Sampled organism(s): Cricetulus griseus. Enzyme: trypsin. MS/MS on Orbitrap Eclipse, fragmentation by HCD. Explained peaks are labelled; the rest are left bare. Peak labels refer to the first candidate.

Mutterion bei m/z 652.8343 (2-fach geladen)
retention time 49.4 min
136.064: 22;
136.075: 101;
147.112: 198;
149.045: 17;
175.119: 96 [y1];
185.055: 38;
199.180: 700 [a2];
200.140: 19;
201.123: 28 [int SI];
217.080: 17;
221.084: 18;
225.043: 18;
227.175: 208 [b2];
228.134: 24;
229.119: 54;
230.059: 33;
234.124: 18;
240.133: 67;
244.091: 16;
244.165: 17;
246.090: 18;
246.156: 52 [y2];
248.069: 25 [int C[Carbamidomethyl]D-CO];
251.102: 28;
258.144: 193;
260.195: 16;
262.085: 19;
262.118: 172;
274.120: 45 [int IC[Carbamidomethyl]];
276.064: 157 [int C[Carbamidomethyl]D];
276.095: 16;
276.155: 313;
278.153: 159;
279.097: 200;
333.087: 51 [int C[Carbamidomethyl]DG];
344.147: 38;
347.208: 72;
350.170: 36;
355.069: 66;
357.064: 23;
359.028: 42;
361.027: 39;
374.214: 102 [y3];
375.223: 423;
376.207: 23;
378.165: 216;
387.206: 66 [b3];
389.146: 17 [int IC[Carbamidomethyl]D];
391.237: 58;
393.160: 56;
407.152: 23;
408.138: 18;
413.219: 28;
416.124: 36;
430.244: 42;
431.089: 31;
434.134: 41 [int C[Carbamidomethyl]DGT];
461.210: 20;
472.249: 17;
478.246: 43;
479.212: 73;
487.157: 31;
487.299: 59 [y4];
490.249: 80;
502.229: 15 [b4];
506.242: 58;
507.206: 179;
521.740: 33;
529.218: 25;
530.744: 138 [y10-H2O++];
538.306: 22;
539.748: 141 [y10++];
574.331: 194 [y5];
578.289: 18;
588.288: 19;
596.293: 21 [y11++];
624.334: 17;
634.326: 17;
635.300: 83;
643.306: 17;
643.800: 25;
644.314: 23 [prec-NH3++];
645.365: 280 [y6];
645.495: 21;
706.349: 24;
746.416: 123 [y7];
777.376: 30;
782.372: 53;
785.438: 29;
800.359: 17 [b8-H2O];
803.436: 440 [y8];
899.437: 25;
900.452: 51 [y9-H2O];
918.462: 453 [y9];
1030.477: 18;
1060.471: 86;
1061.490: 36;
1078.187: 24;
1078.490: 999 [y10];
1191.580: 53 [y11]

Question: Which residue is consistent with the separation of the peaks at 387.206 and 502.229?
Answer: The spacing comes out at 115.023. That corresponds to aspartate (D), residue mass 115.027.

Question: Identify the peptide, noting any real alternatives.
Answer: {"IIC[Carbamidomethyl]DGTASIQAR": "secure"}

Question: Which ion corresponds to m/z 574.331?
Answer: The m/z 574.331 peak is y5, meaning the last 5 residues (SIQAR), charge 1+.